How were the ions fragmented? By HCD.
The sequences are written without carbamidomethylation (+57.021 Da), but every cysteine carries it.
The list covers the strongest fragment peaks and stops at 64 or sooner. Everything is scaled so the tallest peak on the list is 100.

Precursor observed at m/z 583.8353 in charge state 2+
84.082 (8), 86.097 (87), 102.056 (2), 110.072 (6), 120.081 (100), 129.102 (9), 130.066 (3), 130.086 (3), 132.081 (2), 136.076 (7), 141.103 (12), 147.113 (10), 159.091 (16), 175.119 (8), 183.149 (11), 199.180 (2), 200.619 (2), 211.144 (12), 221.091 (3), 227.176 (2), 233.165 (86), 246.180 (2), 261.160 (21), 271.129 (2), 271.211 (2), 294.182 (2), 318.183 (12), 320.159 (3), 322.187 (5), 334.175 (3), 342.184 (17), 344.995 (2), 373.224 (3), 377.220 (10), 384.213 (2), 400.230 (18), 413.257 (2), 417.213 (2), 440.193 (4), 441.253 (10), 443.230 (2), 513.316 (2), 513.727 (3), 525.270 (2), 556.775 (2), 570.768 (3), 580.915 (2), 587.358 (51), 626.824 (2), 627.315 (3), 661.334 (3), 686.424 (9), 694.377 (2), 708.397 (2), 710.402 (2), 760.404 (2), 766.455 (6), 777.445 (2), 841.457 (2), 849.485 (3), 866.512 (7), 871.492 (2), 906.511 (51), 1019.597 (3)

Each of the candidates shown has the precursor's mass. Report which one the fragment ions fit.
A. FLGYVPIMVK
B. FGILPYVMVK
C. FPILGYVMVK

Choice A, FLGYVPIMVK. Ion matches (b and y): 11 for A, 6 for B and 4 for C.

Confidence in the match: secure, 99%
Ion assignments: 120.08 immonium F | 86.10 immonium L/I | 233.17 a2 | 587.36 y5 | 906.51 y8 | 261.16 b2 | 342.18 internal PIM | 318.18 b3 | 211.14 internal PI | 183.15 internal PI-28 | 147.11 y1 | 377.22 y3 | 441.25 internal VPIM | 129.10 y1-18 | 686.42 y6 | 84.08 immonium K-17 | 136.08 immonium Y | 130.09 y1-17 | 1019.60 y9 | 849.49 y7 | 320.16 internal GYV | 334.18 internal LGY | 221.09 internal GY | 246.18 y2 | 417.21 internal GYVP | 294.18 y5^2